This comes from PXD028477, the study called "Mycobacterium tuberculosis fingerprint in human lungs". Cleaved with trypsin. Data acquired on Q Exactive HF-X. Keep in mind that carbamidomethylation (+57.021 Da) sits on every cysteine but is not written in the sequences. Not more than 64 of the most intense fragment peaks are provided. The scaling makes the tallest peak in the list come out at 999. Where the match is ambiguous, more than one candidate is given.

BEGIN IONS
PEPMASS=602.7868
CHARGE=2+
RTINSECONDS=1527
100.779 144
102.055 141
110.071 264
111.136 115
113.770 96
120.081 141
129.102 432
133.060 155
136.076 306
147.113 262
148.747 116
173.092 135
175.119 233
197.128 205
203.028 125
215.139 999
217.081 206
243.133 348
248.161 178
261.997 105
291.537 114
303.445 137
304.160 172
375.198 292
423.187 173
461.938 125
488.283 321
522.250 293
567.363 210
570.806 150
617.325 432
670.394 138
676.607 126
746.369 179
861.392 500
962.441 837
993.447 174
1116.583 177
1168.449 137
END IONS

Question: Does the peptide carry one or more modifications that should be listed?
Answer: No, none.

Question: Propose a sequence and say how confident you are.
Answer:
1) ELTDEELAER (prob. 0.99)

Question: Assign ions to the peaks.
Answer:
m/z 102.055: a1
m/z 175.119: y1
m/z 215.139: a2
m/z 217.081: int TD
m/z 243.133: b2
m/z 304.160: y2
m/z 375.198: y3
m/z 488.283: y4
m/z 617.325: y5
m/z 746.369: y6
m/z 861.392: y7
m/z 962.441: y8